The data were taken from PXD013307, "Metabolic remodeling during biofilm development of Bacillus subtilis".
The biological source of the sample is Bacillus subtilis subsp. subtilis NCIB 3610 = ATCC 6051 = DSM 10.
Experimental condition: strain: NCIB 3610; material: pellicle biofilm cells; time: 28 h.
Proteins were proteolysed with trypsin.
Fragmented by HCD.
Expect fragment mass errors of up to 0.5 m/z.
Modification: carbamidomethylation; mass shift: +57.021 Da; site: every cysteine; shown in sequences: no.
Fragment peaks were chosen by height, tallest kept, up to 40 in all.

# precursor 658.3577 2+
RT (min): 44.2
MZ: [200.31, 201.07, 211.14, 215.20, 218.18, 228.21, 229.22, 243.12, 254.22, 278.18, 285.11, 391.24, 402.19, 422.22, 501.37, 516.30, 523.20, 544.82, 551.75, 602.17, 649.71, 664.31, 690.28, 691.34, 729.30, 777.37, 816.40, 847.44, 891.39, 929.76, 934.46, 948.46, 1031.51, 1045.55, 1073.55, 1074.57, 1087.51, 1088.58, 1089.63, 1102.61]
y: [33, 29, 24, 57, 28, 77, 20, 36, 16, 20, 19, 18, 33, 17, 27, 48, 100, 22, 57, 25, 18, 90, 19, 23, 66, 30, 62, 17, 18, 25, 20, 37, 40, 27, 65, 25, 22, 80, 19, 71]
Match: IEGSLSPLNVMR
Confidence: probable
Chemical formula: C56H98N16O18S
Share of listed intensity explained: 21%
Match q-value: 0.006
Protein match: ATP-dependent protease PrkA (prkA, P39134)
Species: Bacillus subtilis
Observed mass: 1314.701 Da
Stretches of unproven order: I1-E2, G3-L5, P7-R12
Matched peaks:
- y6, 729.30
- y7, 816.40
- y10, 1073.55
- b2, 243.12
- a2, 215.20
- y10 13C, 1074.57